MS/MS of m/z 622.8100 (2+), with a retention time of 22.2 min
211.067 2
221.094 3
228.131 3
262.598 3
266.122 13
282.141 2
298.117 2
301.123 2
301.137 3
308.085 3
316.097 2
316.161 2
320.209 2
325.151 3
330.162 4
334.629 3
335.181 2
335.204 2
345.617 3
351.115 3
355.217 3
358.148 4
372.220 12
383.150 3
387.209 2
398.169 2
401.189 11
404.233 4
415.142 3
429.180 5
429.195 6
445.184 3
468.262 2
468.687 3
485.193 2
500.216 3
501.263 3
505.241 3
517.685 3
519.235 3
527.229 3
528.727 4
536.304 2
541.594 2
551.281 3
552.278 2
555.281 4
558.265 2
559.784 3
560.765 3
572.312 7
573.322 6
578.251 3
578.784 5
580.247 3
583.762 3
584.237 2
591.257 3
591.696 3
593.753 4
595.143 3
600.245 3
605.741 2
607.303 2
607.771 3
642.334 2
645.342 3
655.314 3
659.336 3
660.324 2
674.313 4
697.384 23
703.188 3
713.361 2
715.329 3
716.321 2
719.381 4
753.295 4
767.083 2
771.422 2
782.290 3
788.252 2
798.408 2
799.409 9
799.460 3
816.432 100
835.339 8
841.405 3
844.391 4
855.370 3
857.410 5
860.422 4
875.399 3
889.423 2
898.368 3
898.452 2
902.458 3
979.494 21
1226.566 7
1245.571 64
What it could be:
#1 AGHYPFPATQR - firm
Chemical formula: C57H81N17O15
Bond coverage: 5 of 10
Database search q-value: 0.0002
Precursor neutral mass: 1243.605 Da
Stretches of unproven order: A1-H3, P7-A8, T9-R11
Peak assignments: y3 = 404.23, y5 = 572.31, y6 = 719.38, y7 = 816.43, y8 = 979.49, b3 = 266.12, b4 = 429.20, b8 = 841.41, y5-NH3 = 555.28, y7-NH3 = 799.41, y10-NH3 2+ = 578.78, a4 = 401.19, GHY internal = 358.15, YPFP internal = 505.24
Probable co-eluting peptide: SGIQC[Carbamidomethyl]PVEPQK/2 at m/z 621.81, with y3 = 372.22, y4 = 501.26, y6 = 697.38, y7 = 857.41

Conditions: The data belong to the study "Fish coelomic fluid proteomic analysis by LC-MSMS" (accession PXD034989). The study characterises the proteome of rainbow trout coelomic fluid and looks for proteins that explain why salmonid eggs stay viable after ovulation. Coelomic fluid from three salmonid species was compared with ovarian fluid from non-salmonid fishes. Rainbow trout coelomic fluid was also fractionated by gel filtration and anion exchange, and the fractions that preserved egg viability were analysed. Proteolysis: trypsin. The measurements were made on timsTOF Pro.